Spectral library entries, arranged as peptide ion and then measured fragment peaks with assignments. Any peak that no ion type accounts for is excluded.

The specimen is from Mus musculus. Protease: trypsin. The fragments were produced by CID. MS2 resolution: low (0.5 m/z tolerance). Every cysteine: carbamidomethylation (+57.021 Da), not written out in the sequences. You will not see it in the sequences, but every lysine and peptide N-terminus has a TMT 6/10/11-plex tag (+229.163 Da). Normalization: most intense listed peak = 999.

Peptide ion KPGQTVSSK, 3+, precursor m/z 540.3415
294.29 184 b1^2
371.19 113 b3^2
435.31 295 b4^2
463.15 160 y2
485.70 457 b5^2
516.76 180 y8^2
534.50 999 parent-18^3
550.18 523 y3
551.19 51 y3 13C
578.93 154 b7^2
587.27 311 b1
649.28 226 y4
750.27 143 y5
1032.37 187 y8
1033.42 50 y8 13C
Estimated probability: 0.99

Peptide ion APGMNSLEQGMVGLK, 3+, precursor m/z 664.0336
301.20 31 b1
376.15 385 y1
377.19 35 y1 13C
489.23 189 y2
546.13 467 y3
547.11 65 y3 13C
607.78 408 b10^2
645.21 137 y4
646.25 75 y4 13C
658.25 98 parent-18^3
673.26 264 b11^2
722.81 999 b12^2
751.29 656 b13^2
807.91 605 b14^2
833.31 38 y6
1029.31 26 b8
Estimated probability: 0.99